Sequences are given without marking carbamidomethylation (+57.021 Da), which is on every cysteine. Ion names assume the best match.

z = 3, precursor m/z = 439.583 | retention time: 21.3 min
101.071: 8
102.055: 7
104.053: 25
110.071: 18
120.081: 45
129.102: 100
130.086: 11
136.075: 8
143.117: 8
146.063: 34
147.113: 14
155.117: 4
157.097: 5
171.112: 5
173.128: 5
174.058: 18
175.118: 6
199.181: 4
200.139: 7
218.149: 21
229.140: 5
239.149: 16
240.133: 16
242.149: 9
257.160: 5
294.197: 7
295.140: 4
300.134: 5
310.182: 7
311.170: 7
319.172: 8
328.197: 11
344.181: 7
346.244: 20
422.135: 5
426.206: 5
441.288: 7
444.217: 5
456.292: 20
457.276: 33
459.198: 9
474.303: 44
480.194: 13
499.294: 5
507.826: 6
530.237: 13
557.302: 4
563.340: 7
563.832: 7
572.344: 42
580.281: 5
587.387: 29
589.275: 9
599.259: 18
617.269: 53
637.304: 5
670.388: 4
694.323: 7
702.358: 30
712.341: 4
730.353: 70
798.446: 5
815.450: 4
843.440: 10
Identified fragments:
- 147.113: y1
- 218.149: y2
- 346.244: y3
- 474.303: y4
- 587.387: y5
- 294.197: y5^2+
- 507.826: y9^2+
- 572.344: y10^2+
- 174.058: b1
- 459.198: b3
- 530.237: b4
- 617.269: b5
- 730.353: b6
- 843.440: b7
- 129.102: y1-H2O
- 130.086: y1-NH3
- 200.139: y2-H2O
- 456.292: y4-H2O
- 457.276: y4-NH3
- 229.140: y4-NH3^2+
- 563.340: y10-H2O^2+
- 563.832: y10-NH3^2+
- 599.259: b5-H2O
- 300.134: b5-H2O^2+
- 712.341: b6-H2O
- 146.063: a1
- 589.275: a5
- 702.358: a6
- 242.149: int IQ
- 257.160: int QK
- 328.197: int QKA
- 444.217: int ERAS
- 101.071: immonium Q
- 102.055: immonium E
- 104.053: immonium M
Possible peptides:
* (+42.01)-MERASLIQKAK (99%)
Molecular formula: C56H101N17O17S | Theoretical neutral mass: 1315.7282 Da | Matched intensity: 75% | Cleavages seen: 10 of 10 | Protein: 14-3-3 protein sigma (SFN, P31947) | Position in protein: 1-11 | Taxon: Homo sapiens | Precursor neutral mass: 1315.727 Da | Order taken from the database: none

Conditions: Sample origin: Homo sapiens. The digestion used trypsin. Fragmentation type: HCD.